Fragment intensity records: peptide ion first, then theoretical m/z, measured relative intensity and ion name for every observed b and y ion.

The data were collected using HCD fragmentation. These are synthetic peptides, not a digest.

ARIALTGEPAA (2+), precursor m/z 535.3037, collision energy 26
161.0921 2 y2
228.1455 1 b2
258.1448 57 y3
313.7029 1 b6^2
341.2296 1 b3
342.2136 1 b7^2
387.1874 1 y4
406.7349 5 b8^2
412.2667 1 b4
444.2089 1 y5
455.2613 10 b9^2
490.7798 3 b10^2
525.3508 7 b5
545.2566 1 y6
626.3984 8 b6
658.3406 1 y7
683.4199 5 b7
812.4625 100 b8
980.5524 1 b10

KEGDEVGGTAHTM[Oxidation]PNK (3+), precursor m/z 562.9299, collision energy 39
147.1128 45 y1
258.1448 26 b2
358.2085 100 y3
372.1789 25 y6^2
515.2427 19 y10^2
559.2358 53 b5
591.7729 30 b12^2
606.2916 31 y5
743.3505 22 y6
814.3876 22 y7
944.4319 39 b10
972.4567 23 y9
1029.4781 52 y10

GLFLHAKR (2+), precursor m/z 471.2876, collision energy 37
171.1128 19 b2
175.1190 100 y1
256.1586 33 y4^2
303.2139 16 y2
312.7007 22 y5^2
318.1812 18 b3
374.2510 34 y3
386.2348 16 y6^2
511.3099 75 y4
624.3940 76 y5
771.4624 55 y6

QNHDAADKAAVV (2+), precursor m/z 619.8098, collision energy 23
217.1547 12 y2
243.1088 7 b2
380.1677 5 b3
495.1946 4 b4
498.7591 20 y10^2
511.7361 33 b10^2
561.2703 100 b11^2
673.3879 6 y7
744.4250 6 y8
752.2958 8 b7
859.4520 9 y9
1022.4650 10 b10

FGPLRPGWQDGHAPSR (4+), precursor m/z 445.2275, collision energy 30
175.1190 9 y1
180.1055 5 y3^2
205.0972 20 b2
215.6241 1 y4^2
262.1510 2 y2
284.1535 18 y5^2
312.6642 26 y6^2
359.2037 68 y3
363.2083 1 b7^2
370.1777 8 y7^2
430.2408 55 y4
434.2070 2 y8^2
455.2253 1 y12^3
492.9200 23 y13^3
525.2709 65 y14^3
527.2466 3 y9^2
544.2781 100 y15^3
555.7574 1 y10^2
567.2997 10 y5
571.3351 1 b5
604.2838 14 y11^2
624.3212 14 y6
682.3344 6 y12^2
738.8763 8 y13^2
739.3482 23 y7
867.4067 2 y8

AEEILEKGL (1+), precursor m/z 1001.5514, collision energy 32
201.0870 38 b2
317.2183 54 y3
330.1296 100 b3
443.2137 73 b4
446.2609 26 y4
556.2977 25 b5
559.3450 14 y5
672.4291 5 y6
685.3403 16 b6
801.4716 3 y7
813.4352 3 b7
870.4567 16 b8

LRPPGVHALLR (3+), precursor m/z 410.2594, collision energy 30
175.1190 17 y1
261.1634 4 b5^2
270.1924 11 b2
288.2030 7 y2
305.1952 91 y5^2
354.7294 2 y6^2
379.2270 37 b7^2
401.2871 34 y3
414.7456 18 b8^2
431.7665 13 y8^2
471.2876 9 b9^2
472.3242 100 y4
480.2929 37 y9^2
521.3195 29 b5
527.8297 2 b10^2
558.3434 3 y10^2
609.3831 24 y5
620.3879 75 b6
765.4730 2 y7
862.5258 2 y8

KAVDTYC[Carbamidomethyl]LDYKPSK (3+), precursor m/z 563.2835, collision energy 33
147.1128 14 y1
200.1394 5 b2
230.1499 1 y4^2
234.1448 13 y2
258.1448 1 b5^2
299.2078 9 b3
311.6816 16 y5^2
331.1976 100 y3
339.6765 4 b6^2
369.1951 7 y6^2
414.2347 12 b4
419.6918 3 b7^2
425.7371 8 y7^2
459.2926 21 y4
505.7524 12 y8^2
515.2824 39 b5
587.2841 4 y9^2
622.3559 35 y5
637.8079 8 y10^2
678.3457 48 b6
727.8528 1 b12^2
737.3828 59 y6
744.8556 10 y12^2
771.3689 2 b13^2
780.3741 10 y13^2
838.3763 21 b7
850.4669 36 y7
951.4604 2 b8
1010.4976 23 y8
1066.4874 8 b9
1173.5609 5 y9
1229.5507 3 b10
1274.6085 2 y10
1357.6456 1 b11
1389.6355 3 y11

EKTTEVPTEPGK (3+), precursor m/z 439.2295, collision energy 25
147.1128 9 y1
258.1448 5 b2
295.1450 4 b5^2
301.1870 33 y3
314.6687 100 y6^2
430.2296 4 y4
460.2402 4 b4
479.2480 5 y9^2
531.2773 16 y5
589.2828 41 b5
628.3301 89 y6
688.3512 8 b6

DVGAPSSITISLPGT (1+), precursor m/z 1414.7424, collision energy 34
215.1026 12 b2
272.1241 100 b3
274.1397 85 y3
343.1612 80 b4
387.2238 11 y4
440.2140 15 b5
527.2460 23 b6
614.2780 42 b7
727.3621 77 b8
828.4098 39 b9
941.4938 15 b10
1028.5259 11 b11
1072.5885 5 y11
1141.6100 5 b12

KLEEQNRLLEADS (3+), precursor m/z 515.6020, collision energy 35
106.0499 100 y1
221.0768 31 y2
242.1863 12 b2
292.1139 2 y3
371.2289 7 b3
402.2165 2 y7^2
421.1565 1 y4
449.7407 22 b7^2
500.2715 3 b4
506.2827 31 b8^2
562.8248 35 b9^2
627.3461 58 b10^2
662.8646 19 b11^2
720.3781 34 b12^2
742.3730 1 b6
898.4741 1 b7
1011.5582 2 b8
1253.6848 1 b10

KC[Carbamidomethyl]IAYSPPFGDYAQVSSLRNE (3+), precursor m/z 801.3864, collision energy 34
148.0604 6 y1
262.1034 6 y2
289.1329 4 b2
353.1799 3 y6^2
402.2169 7 b3
410.7047 4 b7^2
418.2045 12 y3
473.2541 7 b4
531.2885 9 y4
618.3206 23 y5
618.7896 3 b11^2
636.3174 19 b5
700.3212 4 b12^2
705.3526 100 y6
723.3494 30 b6
804.4210 46 y7
820.4022 4 b7
840.4048 18 y15^2
917.4550 2 b8
932.4796 30 y8
1003.5167 17 y9
1064.5233 4 b9
1121.5448 3 b10
1166.5801 4 y10
1236.5718 10 b11
1281.6069 2 y11
1338.6284 3 y12